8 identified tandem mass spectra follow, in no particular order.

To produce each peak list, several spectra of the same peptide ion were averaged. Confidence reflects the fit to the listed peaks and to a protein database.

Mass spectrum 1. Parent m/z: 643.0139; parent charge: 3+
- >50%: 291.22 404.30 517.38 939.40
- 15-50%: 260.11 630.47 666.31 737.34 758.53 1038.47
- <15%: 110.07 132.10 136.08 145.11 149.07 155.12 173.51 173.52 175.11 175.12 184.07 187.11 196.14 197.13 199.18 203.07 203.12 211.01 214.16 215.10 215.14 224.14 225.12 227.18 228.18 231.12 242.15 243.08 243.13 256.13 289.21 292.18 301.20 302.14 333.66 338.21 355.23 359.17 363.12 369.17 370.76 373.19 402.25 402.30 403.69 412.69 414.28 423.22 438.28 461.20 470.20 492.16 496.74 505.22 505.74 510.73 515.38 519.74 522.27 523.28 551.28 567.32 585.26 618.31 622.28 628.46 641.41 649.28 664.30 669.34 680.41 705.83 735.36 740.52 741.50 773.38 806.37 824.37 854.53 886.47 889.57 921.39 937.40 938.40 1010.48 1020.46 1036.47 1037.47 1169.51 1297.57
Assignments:
| m/z | ion |
|---|---|
| 291.22 | y1 +K[iTRAQ4plex] |
| 404.30 | y2 +L |
| 517.38 | y3 +L |
| 630.47 | y4 +L |
| 758.53 | y5 +Q |
| 889.57 | y6 +M |
| 292.18 | b1 +[iTRAQ4plex]-F |
| 423.22 | b2 +M |
| 551.28 | b3 +Q |
| 666.31 | b4 +D |
| 737.34 | b5 +A |
| 824.37 | b6 +S |
| 939.40 | b7 +D |
| 1038.47 | b8 +V |
| 1169.51 | b9 +M |
| 1297.57 | b10 +Q |
| 741.50 | y5-NH3 |
| 649.28 | b4-NH3 |
| 806.37 | b6-H2O |
| 921.39 | b7-H2O |
| 1020.46 | b8-H2O |
| 523.28 | a3 |
| 1010.48 | a8 |
| 187.11 | internal DV-CO |
| 199.18 | internal LL-CO |
| 203.07 | internal SD |
| 203.12 | internal VM-CO |
| 214.16 | internal QL-CO |
| 215.10 | internal DV |
| 227.18 | internal LL |
| 231.12 | internal VM |
| 242.15 | internal QL |
| 260.11 | internal MQ |
| 302.14 | internal SDV |
| 355.23 | internal QLL |
| 359.17 | internal VMQ |
| 373.19 | internal MQL |
| 145.11 | whole tag |
Match: [iTRAQ4plex]-FMQDASDVMQLLLK[iTRAQ4plex] (prob. 99%)
Modified residues: an iTRAQ 4-plex tag on the N-terminus and an iTRAQ 4-plex tag on K14
Stretches of unproven order: none

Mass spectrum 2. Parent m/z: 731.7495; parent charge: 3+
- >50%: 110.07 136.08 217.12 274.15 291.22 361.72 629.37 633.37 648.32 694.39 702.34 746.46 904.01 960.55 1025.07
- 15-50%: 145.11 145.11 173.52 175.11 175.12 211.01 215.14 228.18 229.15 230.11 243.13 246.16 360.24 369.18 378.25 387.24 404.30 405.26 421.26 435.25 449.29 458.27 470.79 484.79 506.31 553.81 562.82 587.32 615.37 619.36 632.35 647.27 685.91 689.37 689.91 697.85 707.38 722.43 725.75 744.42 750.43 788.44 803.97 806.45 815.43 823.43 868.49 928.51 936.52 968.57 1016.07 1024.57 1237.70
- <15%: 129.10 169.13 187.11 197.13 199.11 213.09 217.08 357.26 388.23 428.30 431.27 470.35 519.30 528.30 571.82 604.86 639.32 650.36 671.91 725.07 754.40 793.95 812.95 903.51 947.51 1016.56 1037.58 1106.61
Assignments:
| m/z | ion |
|---|---|
| 291.22 | y1 +K[iTRAQ4plex] |
| 405.26 | y2 +N |
| 506.31 | y3 +T |
| 694.39 | y5 +ST |
| 823.43 | y6 +E |
| 936.52 | y7 +I |
| 604.86 | y8²⁺ +K[iTRAQ4plex] |
| 633.37 | y9²⁺ +G |
| 689.91 | y10²⁺ +L |
| 746.46 | y11²⁺ +I |
| 803.97 | y12²⁺ +D |
| 868.49 | y13²⁺ +E |
| 904.01 | y14²⁺ +A |
| 960.55 | y15²⁺ +L |
| 274.15 | b1 +[iTRAQ4plex]-E |
| 387.24 | b2 +L |
| 458.27 | b3 +A |
| 587.32 | b4 +E |
| 702.34 | b5 +D |
| 815.43 | b6 +I |
| 928.51 | b7 +L |
| 629.37 | b9²⁺ +GK[iTRAQ4plex] |
| 685.91 | b10²⁺ +I |
| 750.43 | b11²⁺ +E |
| 793.95 | b12²⁺ +S |
| 388.23 | y2-NH3 |
| 246.16 | a1 |
| 725.75 | prec-H2O³⁺ |
| 215.14 | internal IE-CO |
| 217.08 | internal ES |
| 243.13 | internal IE |
| 145.11 | whole tag |
Match: [iTRAQ4plex]-ELAEDILGK[iTRAQ4plex]IESTTNK[iTRAQ4plex] (prob. 99%)
Modified residues: an iTRAQ 4-plex tag on the N-terminus, an iTRAQ 4-plex tag on K9 and an iTRAQ 4-plex tag on K16
Stretches of unproven order: none

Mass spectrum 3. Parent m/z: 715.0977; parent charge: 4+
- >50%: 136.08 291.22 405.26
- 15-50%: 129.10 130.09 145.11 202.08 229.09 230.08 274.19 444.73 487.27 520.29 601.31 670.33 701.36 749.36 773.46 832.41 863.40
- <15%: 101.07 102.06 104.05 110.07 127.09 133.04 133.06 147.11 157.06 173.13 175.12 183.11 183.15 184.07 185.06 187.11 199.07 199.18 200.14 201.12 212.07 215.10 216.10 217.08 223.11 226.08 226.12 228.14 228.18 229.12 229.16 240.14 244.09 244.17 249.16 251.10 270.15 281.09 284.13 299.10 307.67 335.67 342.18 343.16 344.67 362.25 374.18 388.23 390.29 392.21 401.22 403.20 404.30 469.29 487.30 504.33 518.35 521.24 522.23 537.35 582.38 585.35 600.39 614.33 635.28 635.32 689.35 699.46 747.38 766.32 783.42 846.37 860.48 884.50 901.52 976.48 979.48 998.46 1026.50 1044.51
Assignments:
| m/z | ion |
|---|---|
| 291.22 | y1 +K[iTRAQ4plex] |
| 405.26 | y2 +N |
| 520.29 | y3 +D |
| 635.32 | y4 +D |
| 749.36 | y5 +N |
| 863.40 | y6 +N |
| 976.48 | y7 +I |
| 374.18 | b2 +[iTRAQ4plex]-DN |
| 487.27 | b3 +I |
| 601.31 | b4 +N |
| 274.19 | y1-NH3 |
| 388.23 | y2-NH3 |
| 846.37 | y6-NH3 |
| 670.33 | b5-H2O |
| 783.42 | b6-H2O |
| 1044.51 | b9-H2O |
| 342.18 | internal NIN |
| 343.16 | internal LDN |
| 136.08 | immonium Y |
| 145.11 | whole tag |
Match: [iTRAQ4plex]-DNINSLSSSYILDNSNINNDDNK[iTRAQ4plex] (prob. 90%)
Modified residues: an iTRAQ 4-plex tag on the N-terminus and an iTRAQ 4-plex tag on K23
Stretches of unproven order: D1-N2, S5-N16

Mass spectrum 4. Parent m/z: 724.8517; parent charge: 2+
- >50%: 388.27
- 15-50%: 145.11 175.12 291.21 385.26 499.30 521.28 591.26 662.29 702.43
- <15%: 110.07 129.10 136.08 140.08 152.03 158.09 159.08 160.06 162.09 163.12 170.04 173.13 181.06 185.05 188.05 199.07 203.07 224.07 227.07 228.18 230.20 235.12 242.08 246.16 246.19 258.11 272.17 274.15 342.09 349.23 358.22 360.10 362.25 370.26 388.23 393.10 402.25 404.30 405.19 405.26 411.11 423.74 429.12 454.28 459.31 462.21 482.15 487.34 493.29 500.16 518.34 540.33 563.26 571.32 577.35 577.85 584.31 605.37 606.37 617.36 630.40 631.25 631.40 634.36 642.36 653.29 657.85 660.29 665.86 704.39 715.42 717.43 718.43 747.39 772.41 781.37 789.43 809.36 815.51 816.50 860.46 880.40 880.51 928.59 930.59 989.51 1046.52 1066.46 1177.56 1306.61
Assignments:
| m/z | ion |
|---|---|
| 175.12 | y1 +R |
| 272.17 | y2 +P |
| 385.26 | y3 +I |
| 571.32 | y5 +AD |
| 642.36 | y6 +A |
| 789.43 | y7 +F |
| 860.46 | y8 +A |
| 989.51 | y9 +E |
| 1046.52 | y10 +G |
| 158.09 | y1-NH3 |
| 145.11 | whole tag |
Match: [iTRAQ4plex]-E[Glu->pyro-Glu]M[Oxidation]GEAFAADIPR (prob. 99%)
Modified residues: an iTRAQ 4-plex tag on the N-terminus, cyclisation to pyroglutamate on E1 and oxidation on M2
Stretches of unproven order: E1-M2, A8-D9

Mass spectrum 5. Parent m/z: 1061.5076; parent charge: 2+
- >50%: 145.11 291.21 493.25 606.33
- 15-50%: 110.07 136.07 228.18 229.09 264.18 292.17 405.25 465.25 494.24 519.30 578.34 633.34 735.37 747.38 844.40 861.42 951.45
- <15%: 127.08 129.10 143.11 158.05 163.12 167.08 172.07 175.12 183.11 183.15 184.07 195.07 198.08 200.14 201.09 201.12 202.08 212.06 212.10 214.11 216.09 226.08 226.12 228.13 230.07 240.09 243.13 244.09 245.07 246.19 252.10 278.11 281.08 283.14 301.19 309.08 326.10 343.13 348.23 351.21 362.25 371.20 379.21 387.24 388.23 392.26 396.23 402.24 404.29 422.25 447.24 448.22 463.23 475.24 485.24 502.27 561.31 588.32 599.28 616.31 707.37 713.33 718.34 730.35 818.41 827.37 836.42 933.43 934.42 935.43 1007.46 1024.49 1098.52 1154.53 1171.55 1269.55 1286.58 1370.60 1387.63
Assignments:
| m/z | ion |
|---|---|
| 291.21 | y1 +K[iTRAQ4plex] |
| 405.25 | y2 +N |
| 519.30 | y3 +N |
| 633.34 | y4 +N |
| 747.38 | y5 +N |
| 861.42 | y6 +N |
| 1024.49 | y7 +Y |
| 1171.55 | y8 +F |
| 1286.58 | y9 +D |
| 1387.63 | y10 +T |
| 292.17 | b1 +[iTRAQ4plex]-F |
| 379.21 | b2 +S |
| 493.25 | b3 +N |
| 606.33 | b4 +L |
| 735.37 | b5 +E |
| 836.42 | b6 +T |
| 951.45 | b7 +D |
| 1098.52 | b8 +F |
| 387.24 | y2-H2O |
| 388.23 | y2-NH3 |
| 502.27 | y3-NH3 |
| 616.31 | y4-NH3 |
| 730.35 | y5-NH3 |
| 844.40 | y6-NH3 |
| 1007.46 | y7-NH3 |
| 1154.53 | y8-NH3 |
| 1269.55 | y9-NH3 |
| 1370.60 | y10-NH3 |
| 475.24 | b3-H2O |
| 588.32 | b4-H2O |
| 718.34 | b5-NH3 |
| 818.41 | b6-H2O |
| 933.43 | b7-H2O |
| 934.42 | b7-NH3 |
| 264.18 | a1 |
| 351.21 | a2 |
| 465.25 | a3 |
| 578.34 | a4 |
| 184.07 | internal SN-H2O |
| 200.14 | internal NL-CO |
| 201.09 | internal NN-CO |
| 202.08 | internal SN |
| 228.13 | internal NL |
| 229.09 | internal NN |
| 243.13 | internal LE |
| 278.11 | internal YN |
| 343.13 | internal NNN |
| 136.07 | immonium Y |
| 145.11 | whole tag |
| 494.24 | b3 iso1 |
| 935.43 | b7-NH3 iso1 |
Match: [iTRAQ4plex]-FSNLETDFYNNNNNK[iTRAQ4plex] (prob. 99%)
Modified residues: an iTRAQ 4-plex tag on the N-terminus and an iTRAQ 4-plex tag on K15
Stretches of unproven order: none

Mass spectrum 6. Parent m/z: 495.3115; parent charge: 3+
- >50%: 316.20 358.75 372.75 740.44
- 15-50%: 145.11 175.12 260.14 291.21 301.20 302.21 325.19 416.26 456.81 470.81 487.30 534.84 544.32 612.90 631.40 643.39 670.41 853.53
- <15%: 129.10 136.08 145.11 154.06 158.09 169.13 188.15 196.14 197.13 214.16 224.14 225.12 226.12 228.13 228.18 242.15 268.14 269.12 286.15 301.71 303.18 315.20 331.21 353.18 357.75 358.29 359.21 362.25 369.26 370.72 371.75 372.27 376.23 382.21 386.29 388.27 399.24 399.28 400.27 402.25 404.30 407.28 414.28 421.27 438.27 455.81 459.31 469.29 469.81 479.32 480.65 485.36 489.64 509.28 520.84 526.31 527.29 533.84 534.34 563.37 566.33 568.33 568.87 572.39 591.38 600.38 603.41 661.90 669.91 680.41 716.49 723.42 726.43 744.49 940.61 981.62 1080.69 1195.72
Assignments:
| m/z | ion |
|---|---|
| 175.12 | y1 +R |
| 303.18 | y2 +Q |
| 416.26 | y3 +L |
| 544.32 | y4 +Q |
| 643.39 | y5 +V |
| 740.44 | y6 +P |
| 370.72 | y6²⁺ |
| 853.53 | y7 +L |
| 563.37 | y8²⁺ +K[iTRAQ4plex] |
| 612.90 | y9²⁺ +V |
| 260.14 | b1 +[iTRAQ4plex]-D |
| 359.21 | b2 +V |
| 631.40 | b3 +K[iTRAQ4plex] |
| 316.20 | b3²⁺ |
| 744.49 | b4 +L |
| 372.75 | b4²⁺ |
| 421.27 | b5²⁺ +P |
| 940.61 | b6 +V |
| 470.81 | b6²⁺ |
| 534.84 | b7²⁺ +Q |
| 591.38 | b8²⁺ +L |
| 158.09 | y1-NH3 |
| 286.15 | y2-NH3 |
| 399.24 | y3-NH3 |
| 526.31 | y4-H2O |
| 527.29 | y4-NH3 |
| 723.42 | y6-NH3 |
| 331.21 | a2 |
| 603.41 | a3 |
| 716.49 | a4 |
| 489.64 | prec-NH3³⁺ |
| 169.13 | internal PV-CO |
| 197.13 | internal PV |
| 214.16 | internal QL-CO |
| 228.13 | internal VQ |
| 242.15 | internal QL |
| 325.19 | internal PVQ |
| 358.29 | internal K[iTRAQ4plex]L-CO |
| 372.27 | internal VK[iTRAQ4plex] |
| 386.29 | internal K[iTRAQ4plex]L |
| 438.27 | internal LPVQ |
| 485.36 | internal VK[iTRAQ4plex]L |
| 566.33 | internal PVQLQ |
| 145.11 | whole tag |
Match: [iTRAQ4plex]-DVK[iTRAQ4plex]LPVQLQR (prob. 99%)
Modified residues: an iTRAQ 4-plex tag on the N-terminus and an iTRAQ 4-plex tag on K3
Stretches of unproven order: none

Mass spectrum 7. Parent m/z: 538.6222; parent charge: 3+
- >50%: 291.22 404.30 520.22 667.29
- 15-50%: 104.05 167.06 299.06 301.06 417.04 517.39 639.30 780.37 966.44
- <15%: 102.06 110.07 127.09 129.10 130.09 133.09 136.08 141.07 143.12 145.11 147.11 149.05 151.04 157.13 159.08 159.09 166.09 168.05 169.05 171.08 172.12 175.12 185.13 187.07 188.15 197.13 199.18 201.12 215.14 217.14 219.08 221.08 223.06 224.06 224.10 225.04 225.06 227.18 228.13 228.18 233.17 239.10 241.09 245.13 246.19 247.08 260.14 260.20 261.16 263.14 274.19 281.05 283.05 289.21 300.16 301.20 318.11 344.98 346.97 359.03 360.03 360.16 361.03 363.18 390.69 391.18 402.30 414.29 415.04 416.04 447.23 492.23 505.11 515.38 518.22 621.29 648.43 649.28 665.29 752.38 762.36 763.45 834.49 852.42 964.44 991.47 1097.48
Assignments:
| m/z | ion |
|---|---|
| 291.22 | y1 +K[iTRAQ4plex] |
| 404.30 | y2 +L |
| 517.39 | y3 +L |
| 648.43 | y4 +M |
| 763.45 | y5 +D |
| 834.49 | y6 +A |
| 260.14 | b1 +[iTRAQ4plex]-D |
| 391.18 | b2 +M |
| 520.22 | b3 +E |
| 667.29 | b4 +F |
| 780.37 | b5 +I |
| 966.44 | b7 +AD |
| 1097.48 | b8 +M |
| 274.19 | y1-NH3 |
| 649.28 | b4-H2O |
| 762.36 | b5-H2O |
| 363.18 | a2 |
| 492.23 | a3 |
| 639.30 | a4 |
| 752.38 | a5 |
| 157.13 | internal IA-CO |
| 159.08 | internal AD-CO |
| 185.13 | internal IA |
| 187.07 | internal AD |
| 199.18 | internal LL-CO |
| 217.14 | internal ML-CO |
| 219.08 | internal DM-CO |
| 227.18 | internal LL |
| 233.17 | internal FI-CO |
| 245.13 | internal ML |
| 247.08 | internal DM |
| 261.16 | internal FI |
| 300.16 | internal IAD |
| 318.11 | internal ADM |
| 360.16 | internal DML |
| 447.23 | internal FIAD |
| 102.06 | immonium E |
| 104.05 | immonium M |
| 145.11 | whole tag |
Match: [iTRAQ4plex]-DMEFIADMLLK[iTRAQ4plex] (prob. 99%)
Modified residues: an iTRAQ 4-plex tag on the N-terminus and an iTRAQ 4-plex tag on K11
From protein: Serine hydroxymethyltransferase (SHMT, Q8I566)
Stretches of unproven order: none

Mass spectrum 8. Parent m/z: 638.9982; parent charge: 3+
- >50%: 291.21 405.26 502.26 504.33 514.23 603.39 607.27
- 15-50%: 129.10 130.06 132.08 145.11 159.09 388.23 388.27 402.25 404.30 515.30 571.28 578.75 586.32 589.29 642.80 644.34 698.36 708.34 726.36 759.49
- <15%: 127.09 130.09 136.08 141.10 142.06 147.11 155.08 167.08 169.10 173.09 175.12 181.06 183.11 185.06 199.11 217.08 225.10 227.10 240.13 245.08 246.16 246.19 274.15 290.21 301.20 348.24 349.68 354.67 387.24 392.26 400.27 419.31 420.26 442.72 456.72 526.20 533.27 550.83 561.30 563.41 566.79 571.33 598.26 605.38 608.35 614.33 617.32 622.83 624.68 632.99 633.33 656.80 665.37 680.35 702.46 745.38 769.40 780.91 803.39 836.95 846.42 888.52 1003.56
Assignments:
| m/z | ion |
|---|---|
| 291.21 | y1 +K[iTRAQ4plex] |
| 405.26 | y2 +N |
| 504.33 | y3 +V |
| 603.39 | y4 +V |
| 702.46 | y5 +V |
| 759.49 | y6 +G |
| 888.52 | y7 +E |
| 1003.56 | y8 +D |
| 274.15 | b1 +[iTRAQ4plex]-E |
| 387.24 | b2 +I |
| 502.26 | b3 +D |
| 589.29 | b4 +S |
| 726.36 | b5 +H |
| 456.72 | b6²⁺ +W |
| 514.23 | b7²⁺ +D |
| 578.75 | b8²⁺ +E |
| 607.27 | b9²⁺ +G |
| 656.80 | b10²⁺ +V |
| 388.23 | y2-NH3 |
| 698.36 | y11-H2O²⁺ |
| 571.28 | b4-H2O |
| 708.34 | b5-H2O |
| 354.67 | b5-H2O²⁺ |
| 598.26 | b9-H2O²⁺ |
| 246.16 | a1 |
| 561.30 | a4 |
| 632.99 | prec-H2O³⁺ |
| 633.33 | prec-NH3³⁺ |
| 217.08 | internal DE-CO |
| 225.10 | internal SH |
| 245.08 | internal DE |
| 526.20 | internal DSHW |
| 159.09 | immonium W |
| 145.11 | whole tag |
Match: [iTRAQ4plex]-EIDSHWDEGVVVNK[iTRAQ4plex] (prob. 99%)
Modified residues: an iTRAQ 4-plex tag on the N-terminus and an iTRAQ 4-plex tag on K14
Stretches of unproven order: none

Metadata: Species: Plasmodium falciparum. Fragmentation: HCD.